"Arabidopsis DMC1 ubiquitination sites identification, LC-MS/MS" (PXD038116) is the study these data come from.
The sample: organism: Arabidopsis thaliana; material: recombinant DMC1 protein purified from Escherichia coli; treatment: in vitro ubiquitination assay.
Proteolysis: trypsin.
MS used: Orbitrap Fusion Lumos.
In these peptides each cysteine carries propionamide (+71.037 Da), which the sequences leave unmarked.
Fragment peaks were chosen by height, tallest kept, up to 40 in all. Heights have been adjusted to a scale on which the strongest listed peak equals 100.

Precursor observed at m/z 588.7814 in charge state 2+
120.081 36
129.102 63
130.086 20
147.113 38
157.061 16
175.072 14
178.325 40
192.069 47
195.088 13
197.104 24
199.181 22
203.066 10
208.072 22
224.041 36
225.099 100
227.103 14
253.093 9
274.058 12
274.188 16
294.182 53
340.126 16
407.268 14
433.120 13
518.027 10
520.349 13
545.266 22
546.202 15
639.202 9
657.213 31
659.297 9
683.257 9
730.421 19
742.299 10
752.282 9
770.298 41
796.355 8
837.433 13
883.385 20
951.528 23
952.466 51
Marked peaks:
147.113,y1+ +K
294.182,y2+ +F
407.268,y3+ +L
520.349,y4+ +L
837.433,y7+ +SDD
952.466,y8+ +D
545.266,y9++ +H
225.099,b2+ +SH
340.126,b3+ +D
657.213,b6+ +SDD
770.298,b7+ +L
883.385,b8+ +L
129.102,y1-H2O+
130.086,y1-NH3+
639.202,b6-H2O+
752.282,b7-H2O+
197.104,a2+
742.299,a7+
175.072,int DS-CO
203.066,int DS
253.093,int HD
433.120,int DSDD
120.081,imm. F
Match: SHDSDDLLFK 0.99
PTMs: none; Chemical formula: C51H77N13O19; Matched intensity: 66%; Residues the ladder does not order: S4-D6